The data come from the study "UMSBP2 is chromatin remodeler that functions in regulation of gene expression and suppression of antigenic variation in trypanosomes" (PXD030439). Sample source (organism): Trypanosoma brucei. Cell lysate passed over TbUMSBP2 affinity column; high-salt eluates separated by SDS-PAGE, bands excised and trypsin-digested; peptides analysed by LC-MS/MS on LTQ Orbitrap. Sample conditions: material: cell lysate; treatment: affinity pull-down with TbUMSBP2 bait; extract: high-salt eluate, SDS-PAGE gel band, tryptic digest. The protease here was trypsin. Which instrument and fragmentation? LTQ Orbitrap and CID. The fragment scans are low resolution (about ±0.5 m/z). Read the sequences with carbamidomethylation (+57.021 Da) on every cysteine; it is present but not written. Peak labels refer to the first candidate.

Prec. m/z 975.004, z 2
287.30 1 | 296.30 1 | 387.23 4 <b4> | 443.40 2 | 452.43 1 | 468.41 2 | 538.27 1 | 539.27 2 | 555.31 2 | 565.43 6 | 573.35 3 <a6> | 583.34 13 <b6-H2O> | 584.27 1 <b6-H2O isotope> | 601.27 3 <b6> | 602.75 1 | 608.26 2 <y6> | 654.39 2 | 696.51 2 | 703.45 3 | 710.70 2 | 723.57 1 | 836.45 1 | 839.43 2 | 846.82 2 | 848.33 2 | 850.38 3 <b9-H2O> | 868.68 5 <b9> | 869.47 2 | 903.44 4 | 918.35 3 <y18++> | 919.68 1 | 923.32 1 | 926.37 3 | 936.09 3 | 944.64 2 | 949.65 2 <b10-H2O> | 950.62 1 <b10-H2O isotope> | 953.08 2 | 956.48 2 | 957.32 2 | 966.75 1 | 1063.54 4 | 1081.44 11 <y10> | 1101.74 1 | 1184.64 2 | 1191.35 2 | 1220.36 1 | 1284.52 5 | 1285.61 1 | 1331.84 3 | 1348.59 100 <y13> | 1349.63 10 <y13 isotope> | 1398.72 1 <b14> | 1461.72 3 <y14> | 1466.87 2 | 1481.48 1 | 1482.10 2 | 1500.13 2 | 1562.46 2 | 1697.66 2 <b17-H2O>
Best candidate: LGTDTIPGIVIM[Oxidation]NGTSESK
Match confidence: very high, 99%
Calculated mass: 1947.9823 Da | Bond coverage: 7 of 18 | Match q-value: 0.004 | Source protein: Nucleoside hydrolase, putative (Tb07.26A24.720, Q57X73) | Taxon: Trypanosoma brucei | Observed mass: 1947.993 Da | Stretches of unproven order: G2-D4, P7-I9, V10-N13, T15-K19